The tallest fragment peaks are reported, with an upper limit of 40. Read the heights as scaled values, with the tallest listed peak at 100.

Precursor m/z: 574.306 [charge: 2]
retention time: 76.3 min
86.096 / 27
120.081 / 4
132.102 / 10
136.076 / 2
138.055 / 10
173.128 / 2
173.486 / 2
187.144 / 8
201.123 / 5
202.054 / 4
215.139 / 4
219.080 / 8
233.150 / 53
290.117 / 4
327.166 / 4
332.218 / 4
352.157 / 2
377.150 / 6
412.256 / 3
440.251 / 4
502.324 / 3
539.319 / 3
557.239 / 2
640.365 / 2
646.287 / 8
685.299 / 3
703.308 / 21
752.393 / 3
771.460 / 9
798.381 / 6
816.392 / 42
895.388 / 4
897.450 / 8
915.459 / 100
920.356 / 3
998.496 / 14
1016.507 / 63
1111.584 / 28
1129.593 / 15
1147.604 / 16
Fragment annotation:
m/z 132.102: y1
m/z 233.150: y2
m/z 332.218: y3
m/z 502.324: y5
m/z 771.460: y8
m/z 219.080: b2
m/z 290.117: b3
m/z 377.150: b4
m/z 646.287: b7
m/z 703.308: b8
m/z 816.392: b9
m/z 915.459: b10
m/z 1016.507: b11
m/z 215.139: y2-H2O
m/z 557.239: b6-H2O
m/z 685.299: b8-H2O
m/z 752.393: b9-CH4SO
m/z 798.381: b9-H2O
m/z 897.450: b10-H2O
m/z 998.496: b11-H2O
m/z 1147.604: prec
m/z 173.128: int(VT-CO)
m/z 201.123: int(VT)
m/z 327.166: int(PTAG)
m/z 440.251: int(PTAGL)
m/z 539.319: int(PTAGLV)
m/z 86.096: immonium L/I
Peptide: AM(ox)ASPTAGLVTI (prob. 0.99)
Monoisotopic mass: 1146.5955 Da; Backbone bonds with an ion: 8 of 11; Measured neutral mass: 1146.597 Da; Order taken from the database: A1-M2, P5-A7

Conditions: The sample analysed here came from Homo sapiens. Recorded for this sample: run type: fraction series; strain: SK-N-MC expressing HLA-A*02:01; material: cells; health: Ewing sarcoma; treatment: untreated; extract: HLA class I peptides (bb7.2 immunoprecipitation); fraction: 4. The peptides were measured without protease digestion. Spectra were acquired on Orbitrap Fusion.